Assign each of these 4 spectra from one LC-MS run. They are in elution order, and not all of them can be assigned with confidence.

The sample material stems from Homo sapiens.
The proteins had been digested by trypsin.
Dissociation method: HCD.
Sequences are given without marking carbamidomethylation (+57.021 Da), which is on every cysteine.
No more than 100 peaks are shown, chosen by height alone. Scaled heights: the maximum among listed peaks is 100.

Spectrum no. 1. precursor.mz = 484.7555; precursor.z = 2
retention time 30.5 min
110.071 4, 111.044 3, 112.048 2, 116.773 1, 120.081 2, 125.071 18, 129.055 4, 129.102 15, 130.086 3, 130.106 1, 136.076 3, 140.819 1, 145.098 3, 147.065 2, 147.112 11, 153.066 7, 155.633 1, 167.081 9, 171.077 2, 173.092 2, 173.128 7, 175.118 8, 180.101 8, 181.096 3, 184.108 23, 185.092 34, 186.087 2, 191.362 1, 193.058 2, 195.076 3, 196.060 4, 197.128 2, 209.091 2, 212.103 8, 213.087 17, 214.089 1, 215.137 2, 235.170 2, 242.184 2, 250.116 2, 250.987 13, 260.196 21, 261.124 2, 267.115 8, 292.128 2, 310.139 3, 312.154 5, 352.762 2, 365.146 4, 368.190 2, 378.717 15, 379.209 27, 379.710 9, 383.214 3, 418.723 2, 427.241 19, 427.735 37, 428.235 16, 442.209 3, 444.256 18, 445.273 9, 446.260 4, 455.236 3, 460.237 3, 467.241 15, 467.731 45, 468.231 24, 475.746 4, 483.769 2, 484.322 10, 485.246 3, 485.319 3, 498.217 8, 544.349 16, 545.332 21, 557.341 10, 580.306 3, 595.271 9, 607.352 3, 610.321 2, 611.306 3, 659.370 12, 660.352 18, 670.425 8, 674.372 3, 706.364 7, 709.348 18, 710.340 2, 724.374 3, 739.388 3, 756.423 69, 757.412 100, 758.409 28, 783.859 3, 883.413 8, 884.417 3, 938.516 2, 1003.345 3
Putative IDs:
1. N(+0.98)PPDVGQLK, 70%
2. NPPDVGQ(+0.98)LK, 25%
The doubt is over which residue is modified.
Labelled peaks, assuming the first: y7 = 756.423, a2 = 185.092, y2 = 260.196, y8++ = 427.241, b2 = 213.087, y5 = 544.349, y1-H2O = 129.102, y7++ = 378.717, y6 = 659.370, y1 = 147.112, y4 = 445.273, int PDV = 312.154, b2-NH3 = 196.060, precursor-H2O++ = 475.746, b2-H2O = 195.076, y1-NH3 = 130.086, b3 = 310.139, int PDVGQL = 610.321, b3-H2O = 292.128, y2-H2O = 242.184, b2 isotope = 214.089, y1-H2O isotope = 130.106

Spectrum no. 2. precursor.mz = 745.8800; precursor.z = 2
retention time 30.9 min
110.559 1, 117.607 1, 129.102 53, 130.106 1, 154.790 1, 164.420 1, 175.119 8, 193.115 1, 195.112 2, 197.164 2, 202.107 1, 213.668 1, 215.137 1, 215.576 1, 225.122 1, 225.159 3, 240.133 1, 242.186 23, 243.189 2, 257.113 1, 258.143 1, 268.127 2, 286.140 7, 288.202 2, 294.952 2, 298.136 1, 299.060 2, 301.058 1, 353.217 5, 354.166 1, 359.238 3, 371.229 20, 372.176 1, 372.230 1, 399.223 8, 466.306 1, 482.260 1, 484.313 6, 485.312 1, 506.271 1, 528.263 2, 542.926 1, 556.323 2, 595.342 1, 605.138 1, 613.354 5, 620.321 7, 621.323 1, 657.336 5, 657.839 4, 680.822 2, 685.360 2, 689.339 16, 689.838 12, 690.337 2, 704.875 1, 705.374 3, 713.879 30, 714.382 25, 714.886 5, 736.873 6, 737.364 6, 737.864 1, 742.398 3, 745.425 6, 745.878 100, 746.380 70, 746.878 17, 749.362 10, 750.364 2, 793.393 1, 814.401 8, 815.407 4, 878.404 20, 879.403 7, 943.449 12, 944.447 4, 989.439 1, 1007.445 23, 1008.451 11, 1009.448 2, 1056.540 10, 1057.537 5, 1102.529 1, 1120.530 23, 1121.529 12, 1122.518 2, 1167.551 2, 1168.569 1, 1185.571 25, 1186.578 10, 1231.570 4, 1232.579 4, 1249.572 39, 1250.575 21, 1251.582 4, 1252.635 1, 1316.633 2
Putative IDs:
1. LKELEEENM(+15.99)ALR, 99%
Molecular formula: C62H107N17O23S
Explained intensity: 84%
Labelled peaks: precursor++ = 745.878, precursor++ isotope = 746.380, y10 = 1249.572, precursor-CH4SO++ = 713.879, precursor-CH4SO++ isotope = 714.382, y10-CH4SO = 1185.571, y8 = 1007.445, y9 = 1120.530, b2 = 242.186, y10 isotope = 1250.575, b3 = 371.229, y7 = 878.404, precursor++ 2nd isotope = 746.878, y11++ = 689.339, y11++ isotope = 689.838, y8-CH4SO = 943.449, y9 isotope = 1121.529, y8 isotope = 1008.451, y10-CH4SO isotope = 1186.578, y6 = 749.362, y7-CH4SO = 814.401, y1 = 175.119, y7 isotope = 879.403, y5 = 620.321, precursor-NH3++ = 737.364, b4 = 484.313, precursor-H2O++ = 736.873, b5 = 613.354, y11-CH4SO++ = 657.336, b3-H2O = 353.217, precursor-CH4SO++ 2nd isotope = 714.886, y10-H2O = 1231.570, y10-H2O isotope = 1232.579, y8-CH4SO isotope = 944.447, y10 2nd isotope = 1251.582, y7-CH4SO isotope = 815.407, y11-CH4SO++ isotope = 657.839, b2-NH3 = 225.159, y3 = 359.238, b6 = 742.398, y6 isotope = 750.364, y6-CH4SO = 685.360, y2 = 288.202, y8 2nd isotope = 1009.448, b11 = 1316.633, y11++ 2nd isotope = 690.337, y11-NH3++ = 680.822, b2 isotope = 243.189, y5-CH4SO = 556.323, precursor-NH3++ isotope = 737.864, y5 isotope = 621.323, b11-CH4SO = 1252.635, y8-H2O = 989.439, b4 isotope = 485.312, b5-H2O = 595.342, int KE-H2O = 240.133, b3 isotope = 372.230, int ELE = 372.176, y9-H2O = 1102.529, b4-H2O = 466.306, int ELE-H2O = 354.166, y4 = 506.271, int KE = 258.143

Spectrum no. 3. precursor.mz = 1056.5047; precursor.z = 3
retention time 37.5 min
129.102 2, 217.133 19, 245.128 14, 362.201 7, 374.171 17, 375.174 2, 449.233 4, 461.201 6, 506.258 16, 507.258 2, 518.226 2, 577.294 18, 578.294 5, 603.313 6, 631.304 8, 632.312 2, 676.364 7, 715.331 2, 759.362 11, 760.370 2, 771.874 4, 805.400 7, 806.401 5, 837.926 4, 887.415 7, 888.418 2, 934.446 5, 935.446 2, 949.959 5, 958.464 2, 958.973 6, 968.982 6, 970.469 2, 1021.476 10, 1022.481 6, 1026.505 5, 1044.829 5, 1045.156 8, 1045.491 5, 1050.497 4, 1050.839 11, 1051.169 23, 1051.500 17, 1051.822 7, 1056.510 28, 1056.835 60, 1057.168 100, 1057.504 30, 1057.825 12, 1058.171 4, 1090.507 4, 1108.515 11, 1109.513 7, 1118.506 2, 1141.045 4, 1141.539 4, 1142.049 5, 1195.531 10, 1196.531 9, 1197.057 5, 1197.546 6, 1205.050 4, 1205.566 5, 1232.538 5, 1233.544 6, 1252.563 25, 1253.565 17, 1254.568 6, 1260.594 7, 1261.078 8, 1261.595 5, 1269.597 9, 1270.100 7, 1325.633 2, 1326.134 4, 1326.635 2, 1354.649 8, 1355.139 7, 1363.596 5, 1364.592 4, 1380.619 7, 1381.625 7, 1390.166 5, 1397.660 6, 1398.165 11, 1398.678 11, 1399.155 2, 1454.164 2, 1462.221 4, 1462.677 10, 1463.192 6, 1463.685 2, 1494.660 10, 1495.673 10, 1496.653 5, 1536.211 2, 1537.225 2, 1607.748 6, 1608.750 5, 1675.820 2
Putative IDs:
1. PFESGLQQTEDKSLLNQGSSSEEVAGSSQK, 99%
Molecular formula: C131H211N37O54
Explained intensity: 56%
Labelled peaks: y13 = 1252.563, precursor-NH3+++ isotope = 1051.169, a2 = 217.133, y6 = 577.294, b3 = 374.171, y13 isotope = 1253.565, precursor-NH3+++ 2nd isotope = 1051.500, y5 = 506.258, b2 = 245.128, y11 = 1108.515, y27++ isotope = 1398.165, precursor-NH3+++ = 1050.839, b7 = 759.362, y27++ 2nd isotope = 1398.678, y15 = 1494.660, y10 = 1021.476, y12 = 1195.531, y15 isotope = 1495.673, y12 isotope = 1196.531, b6 = 631.304, y7 = 676.364, y14 = 1380.619, y24-NH3++ = 1260.594, y8 = 805.400, y11 isotope = 1109.513, b8 = 887.415, y3 = 362.201, y14 isotope = 1381.625, y27++ = 1397.660, y10 isotope = 1022.481, b4 = 461.201, y16 = 1607.748, a6 = 603.313, b11 isotope = 1233.544, y13 2nd isotope = 1254.568, b17-NH3++ = 949.959, y16 isotope = 1608.750, y6 isotope = 578.294, b11 = 1232.538, y14-NH3 = 1363.596, y9 = 934.446, y22++ 2nd isotope = 1142.049, y8 isotope = 806.401, y22++ isotope = 1141.539, y21++ = 1090.507, y14-NH3 isotope = 1364.592, y23++ = 1205.050, y25++ isotope = 1326.134, y4 = 449.233, y22++ = 1141.045, b14-H2O++ = 771.874, precursor-H2O+++ = 1050.497, y1-H2O = 129.102, y5 isotope = 507.258, b5 = 518.226, b13-H2O++ = 715.331, b17++ = 958.464, b6 isotope = 632.312, y25++ = 1325.633, b3 isotope = 375.174, b7 isotope = 760.370, b8 isotope = 888.418, b9-H2O = 970.469, y9 isotope = 935.446, y25++ 2nd isotope = 1326.635

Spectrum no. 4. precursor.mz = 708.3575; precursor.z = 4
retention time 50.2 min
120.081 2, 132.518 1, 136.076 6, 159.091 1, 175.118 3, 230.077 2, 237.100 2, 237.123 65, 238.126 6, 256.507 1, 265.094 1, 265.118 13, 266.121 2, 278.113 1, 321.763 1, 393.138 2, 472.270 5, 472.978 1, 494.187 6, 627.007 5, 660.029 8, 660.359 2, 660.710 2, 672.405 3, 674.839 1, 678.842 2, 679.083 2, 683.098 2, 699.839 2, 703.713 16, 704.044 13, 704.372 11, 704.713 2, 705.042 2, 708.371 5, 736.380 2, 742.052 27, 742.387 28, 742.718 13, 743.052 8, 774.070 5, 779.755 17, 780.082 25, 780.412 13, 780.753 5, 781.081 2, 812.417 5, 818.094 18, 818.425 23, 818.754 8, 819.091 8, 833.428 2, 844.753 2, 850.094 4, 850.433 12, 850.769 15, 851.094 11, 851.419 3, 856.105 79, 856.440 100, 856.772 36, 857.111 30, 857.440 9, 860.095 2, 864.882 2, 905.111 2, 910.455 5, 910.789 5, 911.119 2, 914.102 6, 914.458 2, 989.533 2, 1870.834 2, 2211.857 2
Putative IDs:
1. TYNDIDMVTHLLAERDRDLELAAR, 90%
Molecular formula: C120H196N36O41S
Explained intensity: 85%
Labelled peaks: y22+++ isotope = 856.440, y22+++ = 856.105, a2 = 237.123, y22+++ 2nd isotope = 856.772, y22+++ 3rd isotope = 857.111, y19+++ isotope = 742.387, y19+++ = 742.052, y20+++ isotope = 780.082, y21+++ isotope = 818.425, y21+++ = 818.094, y20+++ = 779.755, y18+++ = 703.713, b2 = 265.118, y18+++ isotope = 704.044, y19+++ 2nd isotope = 742.718, y20+++ 2nd isotope = 780.412, y18+++ 2nd isotope = 704.372, y21+++ 2nd isotope = 818.754, y19+++ 3rd isotope = 743.052, y21+++ 3rd isotope = 819.091, y17+++ = 660.029, a2 isotope = 238.126, imm. Y = 136.076, b4 = 494.187, y23+++ = 910.455, y23+++ isotope = 910.789, y16+++ = 627.007, y8++ = 472.270, y20+++ 3rd isotope = 780.753, y6 = 672.405, y1 = 175.118, int ND = 230.077, b12-H2O++ = 699.839, y17+++ isotope = 660.359, y23+++ 2nd isotope = 911.119, b16-NH3 = 1870.834, y17++ = 989.533, int YND = 393.138, y23++++ = 683.098, b2 isotope = 266.121, int YN = 278.113